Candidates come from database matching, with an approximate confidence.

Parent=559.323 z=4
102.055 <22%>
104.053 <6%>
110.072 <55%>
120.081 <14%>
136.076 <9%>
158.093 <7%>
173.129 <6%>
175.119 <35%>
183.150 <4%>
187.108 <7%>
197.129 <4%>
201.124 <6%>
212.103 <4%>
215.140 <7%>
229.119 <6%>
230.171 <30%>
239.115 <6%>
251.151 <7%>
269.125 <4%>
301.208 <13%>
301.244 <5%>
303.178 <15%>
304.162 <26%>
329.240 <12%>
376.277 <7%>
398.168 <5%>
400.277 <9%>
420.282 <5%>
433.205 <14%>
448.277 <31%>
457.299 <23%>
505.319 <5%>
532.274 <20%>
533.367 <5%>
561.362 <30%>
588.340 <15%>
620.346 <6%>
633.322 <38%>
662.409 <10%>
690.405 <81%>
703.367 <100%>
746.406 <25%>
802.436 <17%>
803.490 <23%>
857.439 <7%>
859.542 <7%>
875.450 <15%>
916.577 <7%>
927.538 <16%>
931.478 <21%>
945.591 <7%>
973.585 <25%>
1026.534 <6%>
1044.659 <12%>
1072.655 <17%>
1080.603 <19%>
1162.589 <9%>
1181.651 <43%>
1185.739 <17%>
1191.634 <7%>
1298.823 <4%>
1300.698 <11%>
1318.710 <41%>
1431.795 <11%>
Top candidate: [TMT6plex]-AFLEILHTYQK[TMT6plex]EQR (99%)
Modified residues: a TMT 6/10/11-plex tag on the N-terminus and a TMT 6/10/11-plex tag on K11
Matched intensity: 49%
Backbone bonds with an ion: 10 of 13
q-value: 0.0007
Source protein: Paired amphipathic helix protein Sin3a (SIN3A, Q96ST3)
Position in protein: 327-340
Species: Homo sapiens
Measured neutral mass: 2233.263 Da
Peak annotations:
102.055 <22%> "imm E"
104.053 <6%> "n/a"
110.072 <55%> "imm H"
120.081 <14%> "imm F"
136.076 <9%> "imm Y"
158.093 <7%> "y1-NH3"
173.129 <6%> "n/a"
175.119 <35%> "y1"
183.150 <4%> "n/a"
187.108 <7%> "n/a"
197.129 <4%> "n/a"
201.124 <6%> "n/a"
212.103 <4%> "n/a"
215.140 <7%> "n/a"
229.119 <6%> "n/a"
230.171 <30%> "whole tag"
239.115 <6%> "int HT"
251.151 <7%> "int LH"
269.125 <4%> "n/a"
301.208 <13%> "b1"
301.244 <5%> "n/a"
303.178 <15%> "y2"
304.162 <26%> "n/a"
329.240 <12%> "n/a"
376.277 <7%> "n/a"
398.168 <5%> "n/a"
400.277 <9%> "n/a"
420.282 <5%> "a2"
433.205 <14%> "n/a"
448.277 <31%> "b2"
457.299 <23%> "n/a"
505.319 <5%> "n/a"
532.274 <20%> "n/a"
533.367 <5%> "a3"
561.362 <30%> "b3"
588.340 <15%> "n/a"
620.346 <6%> "n/a"
633.322 <38%> "n/a"
662.409 <10%> "a4"
690.405 <81%> "b4"
703.367 <100%> "n/a"
746.406 <25%> "n/a"
802.436 <17%> "n/a"
803.490 <23%> "b5"
857.439 <7%> "n/a"
859.542 <7%> "n/a"
875.450 <15%> "n/a"
916.577 <7%> "b6"
927.538 <16%> "n/a"
931.478 <21%> "n/a"
945.591 <7%> "n/a"
973.585 <25%> "n/a"
1026.534 <6%> "n/a"
1044.659 <12%> "n/a"
1072.655 <17%> "n/a"
1080.603 <19%> "y6"
1162.589 <9%> "n/a"
1181.651 <43%> "y7"
1185.739 <17%> "n/a"
1191.634 <7%> "n/a"
1298.823 <4%> "n/a"
1300.698 <11%> "y8-H2O"
1318.710 <41%> "y8"
1431.795 <11%> "y9"

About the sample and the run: The sample was sourced from Homo sapiens. The sample: strain: iPSC line with NKX2-1 GFP and SFTPC tdTomato reporters; material: iPSC-derived alveolar epithelial type 2 cells; genotype: doxycycline-inducible KRAS G12D in AAVS1; extract: whole proteome; tmt mix: doxycycline vs vehicle. Digested with trypsin. Analysis was carried out on Q Exactive HF-X. Fragment peaks have been charge-reduced to 1+ wherever their charge could be determined.